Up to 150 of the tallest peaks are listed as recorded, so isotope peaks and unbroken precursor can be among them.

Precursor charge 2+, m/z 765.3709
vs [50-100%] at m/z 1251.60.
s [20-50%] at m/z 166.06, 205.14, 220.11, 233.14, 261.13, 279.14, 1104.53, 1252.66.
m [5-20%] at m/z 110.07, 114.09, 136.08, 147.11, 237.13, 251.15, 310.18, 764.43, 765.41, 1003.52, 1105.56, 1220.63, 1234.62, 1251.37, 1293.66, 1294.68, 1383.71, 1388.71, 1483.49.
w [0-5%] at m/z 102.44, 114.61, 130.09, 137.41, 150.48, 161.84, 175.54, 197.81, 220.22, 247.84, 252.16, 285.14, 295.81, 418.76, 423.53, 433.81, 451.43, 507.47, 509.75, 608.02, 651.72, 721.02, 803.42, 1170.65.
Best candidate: (+42.01)-VHFTAERSSYYK 90%
PTMs: acetylation on the N-terminus
Precursor error: -2.5 ppm
Share of listed intensity explained: 44%
Protein: Staphylococcal nuclease domain-containing protein 1 (SND1, Q7KZF4)
Assignments:
110.07 → immonium H
114.09 → a1
130.09 → y1-NH3
136.08 → immonium Y
147.11 → y1
251.15 → a2
261.13 → b2-H2O
279.14 → b2
310.18 → y2
803.42 → y6
1104.53 → y9
1251.60 → y10

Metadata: The biological source of the sample is Homo sapiens. The proteins underwent trypsin digestion. Fragmentation was carried out by HCD.